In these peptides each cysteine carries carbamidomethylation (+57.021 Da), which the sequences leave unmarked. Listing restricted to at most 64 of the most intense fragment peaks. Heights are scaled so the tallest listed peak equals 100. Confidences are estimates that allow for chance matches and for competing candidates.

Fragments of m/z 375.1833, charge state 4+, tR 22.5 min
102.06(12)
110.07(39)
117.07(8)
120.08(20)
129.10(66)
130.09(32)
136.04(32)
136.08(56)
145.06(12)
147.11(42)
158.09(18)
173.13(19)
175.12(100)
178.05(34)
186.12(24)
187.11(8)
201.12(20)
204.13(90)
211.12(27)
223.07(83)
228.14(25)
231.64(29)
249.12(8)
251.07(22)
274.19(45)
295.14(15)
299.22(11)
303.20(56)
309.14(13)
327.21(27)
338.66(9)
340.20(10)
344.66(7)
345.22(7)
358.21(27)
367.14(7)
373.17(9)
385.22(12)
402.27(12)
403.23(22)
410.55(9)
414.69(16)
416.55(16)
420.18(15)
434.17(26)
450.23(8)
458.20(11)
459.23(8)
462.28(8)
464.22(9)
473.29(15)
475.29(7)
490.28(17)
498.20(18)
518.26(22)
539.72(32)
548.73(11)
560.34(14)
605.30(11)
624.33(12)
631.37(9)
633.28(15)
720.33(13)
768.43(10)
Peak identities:
204.13 → y2
223.07 → a2
129.10 → y1-H2O
303.20 → y3
147.11 → y1
110.07 → Imm-H
130.09 → y1-NH3
136.04 → a1
539.72 → b11-H2O++
434.17 → b8++
186.12 → y2-H2O
251.07 → b2
498.20 → b10++
416.55 → y13+++
560.34 → y6
402.27 → y4
624.33 → y13++
548.73 → b11++
768.43 → y8
340.20 → y10+++
631.37 → y7
187.11 → y2-NH3
367.14 → int GGDH
Sequence: M(+31.99)SGGDHIHAGTVVGK
Conf.: 0.85
Could also be: none of these 0.15
Modifications: dioxidation on M1 | Monoisotopic mass: 1496.7042 Da | Error: -0.1 ppm | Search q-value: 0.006 | Observed mass: 1496.704 Da

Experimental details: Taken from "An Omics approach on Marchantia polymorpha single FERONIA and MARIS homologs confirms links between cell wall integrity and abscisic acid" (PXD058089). This one is from Marchantia polymorpha. Experimental condition: run type: fraction series; material: thallus with rhizoids; pooled conditions: Tak-1, Tak-2, Mpfer-1, Mpmri-1; extract: strong cation exchange fractionation; fraction: SCX fraction 8. Digestion: trypsin. Spectra were acquired by HCD fragmentation; the instrument was Q Exactive Plus.